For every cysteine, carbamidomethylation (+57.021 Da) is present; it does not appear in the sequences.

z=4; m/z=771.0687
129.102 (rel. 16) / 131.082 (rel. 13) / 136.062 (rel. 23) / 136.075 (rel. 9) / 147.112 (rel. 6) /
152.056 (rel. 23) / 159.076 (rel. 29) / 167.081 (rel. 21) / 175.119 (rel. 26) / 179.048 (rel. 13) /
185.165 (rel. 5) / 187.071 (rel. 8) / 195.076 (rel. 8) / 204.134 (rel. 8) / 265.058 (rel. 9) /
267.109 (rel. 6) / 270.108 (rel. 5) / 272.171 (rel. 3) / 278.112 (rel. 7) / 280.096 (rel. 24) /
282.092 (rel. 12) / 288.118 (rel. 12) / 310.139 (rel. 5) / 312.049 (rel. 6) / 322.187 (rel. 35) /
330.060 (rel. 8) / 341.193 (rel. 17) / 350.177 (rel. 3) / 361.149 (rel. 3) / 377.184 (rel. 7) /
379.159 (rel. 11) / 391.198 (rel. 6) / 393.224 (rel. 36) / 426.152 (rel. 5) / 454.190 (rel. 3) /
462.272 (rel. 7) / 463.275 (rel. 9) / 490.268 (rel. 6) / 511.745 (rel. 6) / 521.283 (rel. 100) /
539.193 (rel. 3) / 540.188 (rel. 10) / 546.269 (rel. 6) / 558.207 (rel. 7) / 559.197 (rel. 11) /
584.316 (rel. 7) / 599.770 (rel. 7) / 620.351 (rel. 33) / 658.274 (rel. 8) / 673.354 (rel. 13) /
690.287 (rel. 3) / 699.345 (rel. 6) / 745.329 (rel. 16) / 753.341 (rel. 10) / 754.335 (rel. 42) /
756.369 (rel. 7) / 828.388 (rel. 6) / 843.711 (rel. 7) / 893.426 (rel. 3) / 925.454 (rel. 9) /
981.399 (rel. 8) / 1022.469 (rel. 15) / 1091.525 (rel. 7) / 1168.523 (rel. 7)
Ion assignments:
y1 +K: 147.112
y2 +G: 204.134
y3 +H: 341.193
y5 +KD: 584.316
y6 +D: 699.345
y6^2: 350.177
b2 +TG: 159.076
b3 +E: 288.118
y1-H2O: 129.102
y9-NH3^2: 540.188
y11-H3PO4^2: 599.770
y14-H3PO4^2: 754.335
b3-H2O: 270.108
b5-H3PO4: 454.190
a2: 131.082
internal-PPD: 310.139
internal-PPHDV: 546.269
Candidate sequences:
1. TGEPS(+79.97)PPHDVLHEPPDTVS(+79.97)DDDKDHGK	0.60
2. TGEPS(+79.97)PPHDVLHEPPDT(+79.97)VSDDDKDHGK	0.30
Taxon: Mus musculus
Measured neutral mass: 3080.246 Da

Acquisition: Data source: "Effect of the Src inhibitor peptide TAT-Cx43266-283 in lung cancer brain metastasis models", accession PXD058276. Derived from Mus musculus. Experimental condition: extract: phosphopeptides (titanium dioxide enrichment). For digestion, trypsin was used. Instrument: Q Exactive.